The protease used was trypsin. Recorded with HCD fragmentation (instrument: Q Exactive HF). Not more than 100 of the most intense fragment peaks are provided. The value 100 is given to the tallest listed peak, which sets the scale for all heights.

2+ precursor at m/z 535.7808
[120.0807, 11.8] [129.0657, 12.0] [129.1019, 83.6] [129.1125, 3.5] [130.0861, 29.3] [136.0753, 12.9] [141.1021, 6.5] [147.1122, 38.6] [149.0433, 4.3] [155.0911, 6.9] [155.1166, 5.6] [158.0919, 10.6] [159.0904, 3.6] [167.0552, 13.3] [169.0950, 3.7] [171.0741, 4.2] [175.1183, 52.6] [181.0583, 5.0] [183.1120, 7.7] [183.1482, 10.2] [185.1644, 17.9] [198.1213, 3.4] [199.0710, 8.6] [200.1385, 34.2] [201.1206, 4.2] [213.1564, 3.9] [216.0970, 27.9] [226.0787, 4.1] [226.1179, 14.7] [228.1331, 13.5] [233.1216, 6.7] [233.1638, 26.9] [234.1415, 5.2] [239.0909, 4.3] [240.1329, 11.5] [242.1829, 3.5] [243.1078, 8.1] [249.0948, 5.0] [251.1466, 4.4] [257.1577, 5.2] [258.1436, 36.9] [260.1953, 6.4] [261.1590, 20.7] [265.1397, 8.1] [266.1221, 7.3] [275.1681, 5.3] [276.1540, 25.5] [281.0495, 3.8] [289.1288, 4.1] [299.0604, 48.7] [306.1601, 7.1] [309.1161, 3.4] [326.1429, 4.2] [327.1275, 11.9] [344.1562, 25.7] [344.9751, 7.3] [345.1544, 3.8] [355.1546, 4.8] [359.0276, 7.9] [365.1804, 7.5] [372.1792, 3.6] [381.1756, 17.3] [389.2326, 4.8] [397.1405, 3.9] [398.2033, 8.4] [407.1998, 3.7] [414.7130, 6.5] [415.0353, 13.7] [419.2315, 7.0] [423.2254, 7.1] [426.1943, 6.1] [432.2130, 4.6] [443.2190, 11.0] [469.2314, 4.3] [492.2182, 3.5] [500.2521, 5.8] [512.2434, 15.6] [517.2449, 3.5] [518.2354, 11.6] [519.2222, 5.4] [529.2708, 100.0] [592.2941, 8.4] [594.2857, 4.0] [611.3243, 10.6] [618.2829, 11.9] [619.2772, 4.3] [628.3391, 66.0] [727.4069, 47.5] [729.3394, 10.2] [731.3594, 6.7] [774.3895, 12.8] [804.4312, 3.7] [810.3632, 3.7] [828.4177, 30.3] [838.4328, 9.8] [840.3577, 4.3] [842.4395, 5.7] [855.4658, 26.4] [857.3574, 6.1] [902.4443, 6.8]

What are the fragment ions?
y1	175.1183
y4	529.2708
y4(2+)	265.1397
y5	628.3391
y6	727.4069
y7	855.4658
b2	216.0970
b3	344.1562
b4	443.2190
y1-17	158.0919
y4-17	512.2434
y5-17(2+)	306.1601
y7-17	838.4328
y7-18(2+)	419.2315
b2-17	199.0710
b3-18	326.1429
b3-17	327.1275
b4-17	426.1943
R immonium	129.1125

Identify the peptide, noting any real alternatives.
TNQVVPQER
Conf.: high

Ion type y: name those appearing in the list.
y1, y4, y5, y6 and y7.

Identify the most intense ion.
m/z 529.2708 represents y4, namely the last 4 residues (PQER), charge 1+.